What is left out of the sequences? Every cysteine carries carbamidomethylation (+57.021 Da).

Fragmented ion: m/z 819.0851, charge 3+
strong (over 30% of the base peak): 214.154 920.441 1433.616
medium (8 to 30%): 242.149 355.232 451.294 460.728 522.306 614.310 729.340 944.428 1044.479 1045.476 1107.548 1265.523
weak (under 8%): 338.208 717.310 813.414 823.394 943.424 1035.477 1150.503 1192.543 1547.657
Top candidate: QILLLAQKNPADDDPGEDALYR [90%]
Mods: none
Calculated monoisotopic mass: 2454.2391 Da
Mass error: -2.3 ppm
Explained intensity: 79%
Cleavages seen: 10 of 21
Taxon: Pseudomonas putida
Neutral mass: 2454.233 Da
Annotated peaks:
522.306 y4
823.394 y7
920.441 y8
460.728 y8 2+
1035.477 y9
1150.503 y10
1265.523 y11
1433.616 y13
717.310 y13 2+
1547.657 y14
1107.548 y20 2+
242.149 b2
355.232 b3
338.208 b3-NH3
451.294 b4-NH3
214.154 a2
813.414 precursor-NH3 3+

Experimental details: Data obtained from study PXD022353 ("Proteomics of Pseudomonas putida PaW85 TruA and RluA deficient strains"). The sample derives from Pseudomonas putida KT2440. Sample conditions: strain: PaW85 (KT2440 isogenic); material: whole cells; genotype: rluA deletion; medium: M9 glucose + casamino acids; time: mid-log phase. The enzyme used for digestion was trypsin. The instrument in this experiment was LTQ Orbitrap XL.